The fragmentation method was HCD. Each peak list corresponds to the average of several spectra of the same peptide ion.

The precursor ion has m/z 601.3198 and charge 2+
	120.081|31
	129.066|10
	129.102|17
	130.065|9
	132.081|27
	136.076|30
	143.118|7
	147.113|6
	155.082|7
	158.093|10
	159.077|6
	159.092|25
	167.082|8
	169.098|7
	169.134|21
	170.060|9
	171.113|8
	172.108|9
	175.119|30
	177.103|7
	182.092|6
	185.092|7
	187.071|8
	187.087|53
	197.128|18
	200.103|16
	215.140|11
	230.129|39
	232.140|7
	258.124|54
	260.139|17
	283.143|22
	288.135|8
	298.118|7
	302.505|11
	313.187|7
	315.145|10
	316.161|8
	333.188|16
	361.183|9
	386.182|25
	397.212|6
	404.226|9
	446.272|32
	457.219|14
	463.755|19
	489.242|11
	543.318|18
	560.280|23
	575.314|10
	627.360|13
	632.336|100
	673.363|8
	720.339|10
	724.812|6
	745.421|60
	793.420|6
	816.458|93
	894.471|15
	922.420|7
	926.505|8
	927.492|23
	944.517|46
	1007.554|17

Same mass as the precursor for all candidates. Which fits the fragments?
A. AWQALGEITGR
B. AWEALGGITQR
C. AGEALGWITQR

Pick A, AWQALGEITGR.

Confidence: very high
Assignments: int. LG-CO = 143.118, y1-NH3 = 158.093, int. TG = 159.077, Imm-W = 159.092, int. LG = 171.113, int. QA-CO = 172.108, y1 = 175.119, int. GE = 187.071, int. IT-H2O = 197.128, int. QA = 200.103, int. IT = 215.140, a2 = 230.129, y2 = 232.140, b2 = 258.124, int. QAL = 313.187, int. WQ = 315.145, y3-NH3 = 316.161, y3 = 333.188, b3 = 386.182, y4 = 446.272, b4 = 457.219, y9-H2O++ = 463.755, y5 = 575.314, y6 = 632.336, y7 = 745.421, y8 = 816.458, y9-H2O = 926.505, y9-NH3 = 927.492, y9 = 944.517